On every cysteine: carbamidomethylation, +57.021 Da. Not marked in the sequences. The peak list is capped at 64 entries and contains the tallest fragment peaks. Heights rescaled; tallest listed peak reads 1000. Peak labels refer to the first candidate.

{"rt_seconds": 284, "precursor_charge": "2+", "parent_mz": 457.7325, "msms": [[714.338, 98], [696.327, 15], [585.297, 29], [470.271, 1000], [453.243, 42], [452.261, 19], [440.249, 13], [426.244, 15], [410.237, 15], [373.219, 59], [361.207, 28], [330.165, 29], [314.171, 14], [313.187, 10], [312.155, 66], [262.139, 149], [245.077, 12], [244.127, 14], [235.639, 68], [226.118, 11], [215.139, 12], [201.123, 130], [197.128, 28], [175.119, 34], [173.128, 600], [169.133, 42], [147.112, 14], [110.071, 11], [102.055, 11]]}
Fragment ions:
ion	m/z
Imm-E	102.055
a2	173.128
y1	175.119
b2	201.123
y4^2+	235.639
int ED	245.077
b3-18	312.155
b3	330.165
y3	373.219
y4-18	452.261
y4-17	453.243
y4	470.271
y5	585.297
y6-18	696.327
y6	714.338
Candidate: SLEDPPTR (confidence 0.99)
Mods: none
Calculated monoisotopic mass: 913.4505 Da
Mass error: -0.1 ppm
Explained intensity: 85%
Cleavages seen: 5 of 7
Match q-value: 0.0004
Order not fixed by the main ion series: S1-L2, P6-T7

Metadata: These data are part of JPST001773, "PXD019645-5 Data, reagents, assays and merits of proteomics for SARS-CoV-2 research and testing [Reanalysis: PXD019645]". The peptides result from digestion with trypsin. Acquired on Orbitrap Fusion Lumos.